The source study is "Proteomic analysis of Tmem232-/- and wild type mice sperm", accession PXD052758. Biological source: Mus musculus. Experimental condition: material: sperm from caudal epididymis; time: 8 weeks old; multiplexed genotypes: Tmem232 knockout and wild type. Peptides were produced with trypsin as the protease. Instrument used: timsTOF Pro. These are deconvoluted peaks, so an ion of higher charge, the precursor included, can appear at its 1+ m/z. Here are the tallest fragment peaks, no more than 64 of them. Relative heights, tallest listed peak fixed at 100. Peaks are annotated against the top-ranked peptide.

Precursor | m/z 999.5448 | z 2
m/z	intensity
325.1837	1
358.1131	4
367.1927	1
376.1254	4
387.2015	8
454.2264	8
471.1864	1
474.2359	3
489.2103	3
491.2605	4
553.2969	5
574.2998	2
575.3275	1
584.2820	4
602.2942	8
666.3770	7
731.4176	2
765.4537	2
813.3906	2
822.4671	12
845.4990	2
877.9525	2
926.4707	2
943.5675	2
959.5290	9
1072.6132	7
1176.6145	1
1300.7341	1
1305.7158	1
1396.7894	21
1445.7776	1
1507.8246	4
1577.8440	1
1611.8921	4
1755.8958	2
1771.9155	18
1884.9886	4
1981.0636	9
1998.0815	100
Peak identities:
367.1927 y3 +GYK
454.2264 y4 +S
553.2969 y5 +V
666.3770 y6 +I
765.4537 y7 +V
822.4671 y8 +G
959.5290 y9 +H
1072.6132 y10 +L
1396.7894 y13 +PNI
1611.8921 y15 +SQ
1771.9155 y16 +C[Carbamidomethyl]
1884.9886 y17 +I
387.2015 b3 +IIC[Carbamidomethyl]
474.2359 b4 +S
602.2942 b5 +Q
813.3906 b7 +PN
926.4707 b8 +I
1176.6145 b10 +LH
1445.7776 b13 +GVI
1507.8246 y14-NH3
877.9525 y16-NH3^2
584.2820 b5-H2O
574.2998 a5
1998.0815 precursor
325.1837 int(PNI)
376.1254 int(C[Carbamidomethyl]SQ)
489.2103 int(IC[Carbamidomethyl]SQ)
575.3275 int(PNILH)
Peptide candidates:
* IIC[Carbamidomethyl]SQPNILHGVIVSGYK (prob. 99%)
Modified residues: carbamidomethylation on C3
Elemental formula: C90H148N24O25S
Calculated monoisotopic mass: 1997.0768 Da
Bonds covered: 14 of 17
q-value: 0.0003